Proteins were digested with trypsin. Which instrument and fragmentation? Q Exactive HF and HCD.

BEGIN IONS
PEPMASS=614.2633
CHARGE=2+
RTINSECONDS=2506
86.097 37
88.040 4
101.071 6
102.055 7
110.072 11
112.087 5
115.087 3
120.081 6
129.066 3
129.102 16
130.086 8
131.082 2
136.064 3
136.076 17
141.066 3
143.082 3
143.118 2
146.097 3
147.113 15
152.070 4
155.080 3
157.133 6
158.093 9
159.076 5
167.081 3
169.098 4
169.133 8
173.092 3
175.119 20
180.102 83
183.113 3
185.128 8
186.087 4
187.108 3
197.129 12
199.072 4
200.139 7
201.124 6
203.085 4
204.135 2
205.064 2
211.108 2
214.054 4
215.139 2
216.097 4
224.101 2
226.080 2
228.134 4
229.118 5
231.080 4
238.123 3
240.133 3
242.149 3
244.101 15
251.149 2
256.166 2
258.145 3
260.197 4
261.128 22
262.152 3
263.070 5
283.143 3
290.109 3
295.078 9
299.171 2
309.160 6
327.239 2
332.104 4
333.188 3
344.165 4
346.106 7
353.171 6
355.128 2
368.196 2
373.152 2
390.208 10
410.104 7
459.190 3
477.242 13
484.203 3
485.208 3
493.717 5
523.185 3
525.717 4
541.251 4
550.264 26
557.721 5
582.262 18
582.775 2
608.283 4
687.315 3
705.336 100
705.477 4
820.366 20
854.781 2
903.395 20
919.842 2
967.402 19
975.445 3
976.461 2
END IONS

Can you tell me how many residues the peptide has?
11 residues.

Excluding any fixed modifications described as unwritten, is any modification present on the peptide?
Yes; oxidation on M2 and oxidation on M3.

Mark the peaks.
175.119 is y1 | 262.152 is y2 | 333.188 is y3 | 390.208 is y4 | 477.242 is y5 | 608.283 is y6 | 705.336 is y7 | 353.171 is y7 2+ | 820.366 is y8 | 967.402 is y9 | 484.203 is y9 2+ | 557.721 is y10 2+ | 261.128 is b2 | 523.185 is b4 | 158.093 is y1-NH3 | 344.165 is y7-H2O 2+ | 903.395 is y9-CH4SO | 197.129 is b2-CH4SO | 459.190 is b4-CH4SO | 582.262 is prec-CH4SO 2+ | 216.097 is int(SGA) | 373.152 is int(PMSG) | 410.104 is int(M[Oxidation]M[Oxidation]D) | 86.097 is imm. L/I | 88.040 is imm. D | 112.087 is imm. R-NH3

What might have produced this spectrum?
LM[Oxidation]M[Oxidation]DPMSGASR, very high